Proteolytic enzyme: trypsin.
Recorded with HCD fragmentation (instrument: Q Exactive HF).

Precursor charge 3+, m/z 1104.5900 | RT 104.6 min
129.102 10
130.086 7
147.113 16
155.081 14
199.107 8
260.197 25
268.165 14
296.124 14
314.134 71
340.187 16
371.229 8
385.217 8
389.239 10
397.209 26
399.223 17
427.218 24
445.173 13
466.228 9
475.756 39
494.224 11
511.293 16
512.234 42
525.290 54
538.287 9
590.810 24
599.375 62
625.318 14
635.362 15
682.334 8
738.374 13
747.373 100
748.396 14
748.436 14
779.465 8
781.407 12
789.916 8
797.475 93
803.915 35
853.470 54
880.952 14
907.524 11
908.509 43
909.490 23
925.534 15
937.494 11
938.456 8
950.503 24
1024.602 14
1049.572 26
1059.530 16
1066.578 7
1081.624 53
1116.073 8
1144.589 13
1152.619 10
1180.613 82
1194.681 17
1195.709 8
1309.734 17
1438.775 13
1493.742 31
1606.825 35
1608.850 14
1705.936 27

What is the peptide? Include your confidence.
VERIHISDVMPTDLPGLEDLGVQPTPLELK
Assignment confidence: 0.99

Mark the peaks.
y1 147.113, y2 260.197, y3 389.239, y5 599.375, y7 797.475, y8 925.534, y9 1024.602, y10 1081.624, y12 1309.734, y13 1438.775, y16 1705.936, y16++ 853.470, y20++ 1066.578, b3 385.217, b5 635.362, b8 950.503, b8++ 475.756, b9 1049.572, b9++ 525.290, b10 1180.613, b10++ 590.810, b13 1493.742, b13++ 747.373, b14 1606.825, b14++ 803.915, b16++ 880.952, b17++ 937.494, b19++ 1059.530, b20++ 1116.073, b21++ 1144.589, y1-H2O 129.102, y1-NH3 130.086, y3-H2O 371.229, y7-H2O 779.465, y8-H2O 907.524, y8-NH3 908.509, b13-H2O++ 738.374, a10 1152.619, internal-PG 155.081, internal-PT 199.107, internal-LPG 268.165, internal-PTD-H2O 296.124, internal-PTD 314.134, internal-PLE 340.187, internal-PGLE 397.209, internal-PTDL 427.218, internal-MPTD 445.173, internal-PGLED 512.234, internal-PTPLE 538.287, internal-PGLEDL 625.318

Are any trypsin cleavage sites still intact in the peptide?
1 altogether: after R3.

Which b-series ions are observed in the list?
b3, b5, b8, b9, b10, b13, b14, b16, b17, b19, b20 and b21.